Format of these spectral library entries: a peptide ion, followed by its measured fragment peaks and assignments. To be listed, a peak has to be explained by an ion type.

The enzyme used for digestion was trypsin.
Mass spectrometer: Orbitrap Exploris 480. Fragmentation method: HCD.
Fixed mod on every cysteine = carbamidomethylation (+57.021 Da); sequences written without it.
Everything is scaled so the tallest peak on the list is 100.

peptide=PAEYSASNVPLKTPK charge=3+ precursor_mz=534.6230
102.055 ... 25 E immonium,
129.102 ... 100 y1-H2O,
130.086 ... 16 y1-NH3,
136.076 ... 15 Y immonium,
141.102 ... 21 a2,
147.113 ... 39 y1,
169.097 ... 20 b2,
244.165 ... 15 y2,
298.139 ... 10 b3,
339.240 ... 9 internal PLK,
342.225 ... 27 y6^2,
345.215 ... 9 y3,
440.289 ... 17 internal PLKT,
571.336 ... 10 y11^2,
683.447 ... 77 y6,
688.290 ... 8 b7-H2O,
752.902 ... 10 y14^2,
753.401 ... 13 y14^2 iso1,
802.344 ... 8 b8-H2O,
803.326 ... 9 b8-NH3,
820.353 ... 18 b8
Posterior probability: 0.99

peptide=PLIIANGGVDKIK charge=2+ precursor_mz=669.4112
129.102 ... 27 y1-H2O,
130.086 ... 7 y1-NH3,
147.113 ... 20 y1,
183.149 ... 53 a2,
199.180 ... 12 internal LI-CO,
211.144 ... 100 b2,
227.175 ... 9 internal LI,
244.131 ... 8 internal DK,
260.196 ... 5 y2,
324.228 ... 63 b3,
388.292 ... 6 y3,
409.316 ... 8 a4,
437.311 ... 13 b4,
564.344 ... 14 y11^2,
660.902 ... 6 p-NH3^2,
716.430 ... 14 y7,
830.474 ... 32 y8,
901.509 ... 67 y9,
1014.594 ... 68 y10,
1078.618 ... 6 b11,
1127.678 ... 41 y11
Posterior probability: 0.99

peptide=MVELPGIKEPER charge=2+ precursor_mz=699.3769
104.053 ... 6 M immonium,
175.119 ... 6 y1,
203.121 ... 25 a2,
231.116 ... 26 b2,
360.159 ... 54 b3,
401.215 ... 8 y3,
463.259 ... 41 y8^2,
473.247 ... 6 b4,
519.802 ... 13 y9^2,
584.324 ... 8 y10^2,
633.861 ... 4 y11^2,
658.356 ... 8 y5,
828.455 ... 7 y7,
925.510 ... 100 y8,
1038.597 ... 8 y9,
1167.632 ... 15 y10
Posterior probability: 0.99

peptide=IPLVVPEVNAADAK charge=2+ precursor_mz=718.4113
102.055 ... 4 E immonium,
129.102 ... 11 y1-H2O,
130.087 ... 4 y1-NH3,
147.113 ... 7 y1,
183.149 ... 18 a2,
185.165 ... 7 internal LV-CO,
201.123 ... 6 y2-NH3,
211.144 ... 35 b2,
213.160 ... 9 internal LV,
218.150 ... 7 y2,
310.212 ... 33 internal PLV,
324.228 ... 15 b3,
395.301 ... 10 a4,
409.281 ... 23 internal PLVV,
423.297 ... 21 b4,
457.732 ... 5 y9^2,
494.369 ... 7 a5,
522.366 ... 14 b5,
661.870 ... 12 y13^2,
914.457 ... 100 y9,
1013.526 ... 36 y10,
1112.597 ... 19 y11,
1225.682 ... 13 y12
Posterior probability: 0.99

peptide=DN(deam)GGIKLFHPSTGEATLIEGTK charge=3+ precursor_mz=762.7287
102.055 ... 12 E immonium,
110.071 ... 23 H immonium,
120.081 ... 26 F immonium,
129.102 ... 35 y1-H2O,
130.086 ... 13 y1-NH3,
147.113 ... 32 y1,
185.092 ... 13 internal PS,
305.182 ... 24 y3,
434.225 ... 16 y4,
492.250 ... 13 b9^2,
584.291 ... 12 b11^2,
643.338 ... 13 y13-H2O^2,
652.341 ... 100 y13^2,
686.042 ... 40 y20^3,
724.383 ... 52 y21^3,
756.723 ... 49 p-H2O^3,
832.474 ... 22 y8,
846.431 ... 17 b8,
850.946 ... 15 y16^2,
861.435 ... 14 b17-H2O^2,
870.440 ... 15 b17^2,
914.995 ... 26 y17^2,
955.496 ... 12 a9,
961.518 ... 14 y9,
965.482 ... 16 b9-H2O,
983.493 ... 79 b9,
1018.541 ... 34 y10,
1119.594 ... 35 y11,
1206.620 ... 25 y12,
1303.670 ... 33 y13
Posterior probability: 0.98